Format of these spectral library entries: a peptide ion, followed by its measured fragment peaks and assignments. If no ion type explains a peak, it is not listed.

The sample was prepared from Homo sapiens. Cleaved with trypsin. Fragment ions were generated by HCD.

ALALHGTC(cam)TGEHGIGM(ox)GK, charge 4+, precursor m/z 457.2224
mz 110.072 intensity 6279 "imm(H)"
mz 129.102 intensity 10000 "y1-H2O"
mz 130.086 intensity 806 "y1-NH3"
mz 147.113 intensity 1116 "y1"
mz 157.134 intensity 8135 "a2"
mz 185.129 intensity 2279 "b2"
mz 195.088 intensity 911 "internal HG"
mz 204.135 intensity 733 "y2"
mz 228.171 intensity 788 "a3"
mz 251.151 intensity 717 "internal LH"
mz 322.188 intensity 1176 "internal ALH"
mz 358.182 intensity 1175 "y7++"
mz 486.548 intensity 5586 "y14+++"
mz 514.298 intensity 1288 "y6-CH4SO"
mz 547.921 intensity 2576 "y16+++"
mz 578.298 intensity 1567 "y6"
mz 585.616 intensity 1027 "y17+++"
mz 628.788 intensity 1182 "y13-CH4SO++"
mz 651.780 intensity 693 "y13-H2O++"
mz 660.787 intensity 2402 "y13++"
mz 697.322 intensity 667 "y14-CH4SO++"
mz 729.316 intensity 1382 "y14++"
Confidence: high, 98%